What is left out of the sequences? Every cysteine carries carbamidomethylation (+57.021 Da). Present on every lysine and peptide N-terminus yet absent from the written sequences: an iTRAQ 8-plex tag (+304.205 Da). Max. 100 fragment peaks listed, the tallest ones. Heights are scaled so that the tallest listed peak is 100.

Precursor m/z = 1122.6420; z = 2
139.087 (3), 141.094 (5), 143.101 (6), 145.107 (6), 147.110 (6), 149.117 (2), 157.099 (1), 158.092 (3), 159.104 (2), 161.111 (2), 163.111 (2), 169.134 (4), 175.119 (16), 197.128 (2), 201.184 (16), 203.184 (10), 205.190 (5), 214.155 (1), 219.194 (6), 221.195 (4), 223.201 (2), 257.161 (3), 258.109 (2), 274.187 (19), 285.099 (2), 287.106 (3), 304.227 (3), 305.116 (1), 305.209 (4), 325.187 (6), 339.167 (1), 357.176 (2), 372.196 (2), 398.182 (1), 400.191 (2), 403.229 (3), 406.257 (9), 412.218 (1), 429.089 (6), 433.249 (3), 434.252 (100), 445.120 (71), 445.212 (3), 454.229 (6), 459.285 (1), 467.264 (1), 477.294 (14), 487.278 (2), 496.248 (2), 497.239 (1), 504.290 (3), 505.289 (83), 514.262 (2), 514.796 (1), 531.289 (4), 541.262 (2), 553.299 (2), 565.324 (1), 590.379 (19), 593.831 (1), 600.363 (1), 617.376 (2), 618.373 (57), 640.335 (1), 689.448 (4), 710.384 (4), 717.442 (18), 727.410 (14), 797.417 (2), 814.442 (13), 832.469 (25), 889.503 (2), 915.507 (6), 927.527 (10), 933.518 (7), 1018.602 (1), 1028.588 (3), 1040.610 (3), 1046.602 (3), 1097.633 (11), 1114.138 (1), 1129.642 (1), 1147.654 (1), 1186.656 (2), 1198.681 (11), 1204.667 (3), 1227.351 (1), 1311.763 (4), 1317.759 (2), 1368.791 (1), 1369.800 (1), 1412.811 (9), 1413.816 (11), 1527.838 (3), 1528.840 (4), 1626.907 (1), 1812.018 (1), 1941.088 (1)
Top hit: EALVDTLTGILSPVQEVR - 99%
Modifications: only the fixed ones; Elemental formula: C92[13C]7H170N25[15N]O32; Explained intensity: 73%; Bonds covered: 16 of 17; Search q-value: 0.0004; Protein match: Importin 9 (Ipo9, D4A857); Position in protein: 23-40; Neutral mass: 2243.269 Da; Stretches of unproven order: P13-V14
Identified fragments: 158.092 y1-NH3, 169.134 internal-PV-CO, 175.119 y1, 197.128 internal-PV, 257.161 y2-NH3, 258.109 internal-QE, 274.187 y2, 305.209 tag ion, 325.187 internal-PVQ, 339.167 internal-VQE-H2O, 357.176 internal-VQE, 403.229 y3, 406.257 a1, 412.218 internal-SPVQ, 434.252 b1, 454.229 internal-PVQE, 477.294 a2, 487.278 b2-H2O, 505.289 b2, 514.262 y4-NH3, 531.289 y4, 553.299 internal-PVQEV, 590.379 a3, 600.363 b3-H2O, 618.373 b3, 689.448 a4, 710.384 y6-NH3, 717.442 b4, 727.410 y6, 797.417 y7-NH3, 814.442 y7, 832.469 b5, 915.507 b6-H2O, 927.527 y8, 933.518 b6, 1018.602 a7, 1028.588 b7-H2O, 1040.610 y9, 1046.602 b7, 1097.633 y10, 1114.138 parent-NH3++, 1129.642 b8-H2O, 1147.654 b8, 1186.656 b9-H2O, 1198.681 y11, 1204.667 b9, 1311.763 y12, 1317.759 b10, 1412.811 y13, 1413.816 y13 isotope, 1527.838 y14, 1528.840 y14 isotope, 1626.907 y15

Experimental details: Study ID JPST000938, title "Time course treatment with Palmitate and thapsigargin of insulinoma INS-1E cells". The biological material was derived from Rattus rattus. Experimental condition: material: INS-1E insulinoma cells; strain: INS-1E. Proteolytic enzyme: trypsin. Instrument: LTQ Orbitrap Velos (fragmentation by HCD).